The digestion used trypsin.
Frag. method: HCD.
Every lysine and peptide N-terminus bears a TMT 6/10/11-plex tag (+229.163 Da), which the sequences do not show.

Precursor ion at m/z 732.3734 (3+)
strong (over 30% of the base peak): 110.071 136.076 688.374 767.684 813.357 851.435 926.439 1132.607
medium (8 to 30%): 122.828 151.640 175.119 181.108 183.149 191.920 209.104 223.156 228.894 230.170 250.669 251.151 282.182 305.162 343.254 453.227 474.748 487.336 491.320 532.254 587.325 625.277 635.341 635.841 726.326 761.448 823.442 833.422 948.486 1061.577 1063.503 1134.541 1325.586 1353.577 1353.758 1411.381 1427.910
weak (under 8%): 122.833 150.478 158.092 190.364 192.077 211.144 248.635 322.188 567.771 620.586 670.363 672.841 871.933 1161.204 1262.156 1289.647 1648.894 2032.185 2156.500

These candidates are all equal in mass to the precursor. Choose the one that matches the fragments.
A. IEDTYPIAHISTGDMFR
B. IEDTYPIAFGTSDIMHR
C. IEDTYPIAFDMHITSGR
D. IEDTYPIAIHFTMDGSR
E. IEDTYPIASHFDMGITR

IEDTYPIAHISTGDMFR, labeled A.

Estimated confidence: confident, 99%
Ion assignments: 110.071 -> H immonium; 136.076 -> Y immonium; 158.092 -> y1-17; 175.119 -> y1; 181.108 -> internal AH-28; 183.149 -> internal PI-28; 209.104 -> internal AH; 211.144 -> internal PI; 223.156 -> internal HI-28; 230.170 -> tag ion; 251.151 -> internal HI; 282.182 -> internal PIA; 305.162 -> y2-17; 322.188 -> y2; 343.254 -> b1; 453.227 -> y3; 532.254 -> y9(2+); 567.771 -> y10(2+); 587.325 -> b3; 625.277 -> y5; 635.341 -> b9(2+); 635.841 -> b9(2+) iso1; 670.363 -> b4-18; 672.841 -> y12(2+); 688.374 -> b4; 726.326 -> y6; 813.357 -> y7; 823.442 -> a5; 833.422 -> b5-18; 851.435 -> b5; 871.933 -> b14(2+); 926.439 -> y8; 948.486 -> b6; 1061.577 -> b7; 1063.503 -> y9; 1132.607 -> b8; 1134.541 -> y10